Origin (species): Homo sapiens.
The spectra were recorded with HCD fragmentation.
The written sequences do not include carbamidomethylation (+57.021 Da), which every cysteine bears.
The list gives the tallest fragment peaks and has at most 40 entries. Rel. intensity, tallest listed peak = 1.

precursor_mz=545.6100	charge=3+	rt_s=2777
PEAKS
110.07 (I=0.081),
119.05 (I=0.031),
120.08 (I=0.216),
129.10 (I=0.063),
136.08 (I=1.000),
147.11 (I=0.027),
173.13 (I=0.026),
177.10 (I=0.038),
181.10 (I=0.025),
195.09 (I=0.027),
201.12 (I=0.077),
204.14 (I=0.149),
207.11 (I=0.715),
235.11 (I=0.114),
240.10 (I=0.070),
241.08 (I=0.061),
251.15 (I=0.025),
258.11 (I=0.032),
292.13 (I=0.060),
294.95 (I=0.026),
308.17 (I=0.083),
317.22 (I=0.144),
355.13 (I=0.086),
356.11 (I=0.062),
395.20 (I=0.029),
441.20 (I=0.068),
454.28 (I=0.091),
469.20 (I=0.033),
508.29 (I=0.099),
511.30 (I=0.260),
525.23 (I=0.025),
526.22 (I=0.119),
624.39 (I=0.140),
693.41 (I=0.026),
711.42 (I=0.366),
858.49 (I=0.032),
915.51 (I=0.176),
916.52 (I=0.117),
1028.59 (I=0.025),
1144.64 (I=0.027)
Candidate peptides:
1) AYQEDLGFSLGHLGK, probability 99%
Mods: none | Explained intensity: 83% | Organism: Homo sapiens | Order not shown by the fragments: A1-Y2, Q3-D5
Peak assignments:
| m/z | ion |
|---|---|
| 136.08 | imm(Y) |
| 207.11 | a2 |
| 711.42 | y7 |
| 511.30 | y5 |
| 120.08 | imm(F) |
| 915.51 | y9 |
| 204.14 | y2 |
| 317.22 | y3 |
| 624.39 | y6 |
| 235.11 | b2 |
| 454.28 | y4 |
| 308.17 | LGH internal |
| 110.07 | imm(H) |
| 201.12 | SL internal |
| 240.10 | QE-H2O internal |
| 129.10 | y1-H2O |
| 292.13 | YQ internal |
| 258.11 | QE internal |
| 858.49 | y8 |
| 395.20 | SLGH internal |
| 195.09 | GH internal |
| 147.11 | y1 |
| 693.41 | y7-H2O |
| 173.13 | SL-CO internal |
| 251.15 | HL internal |
| 1028.59 | y10 |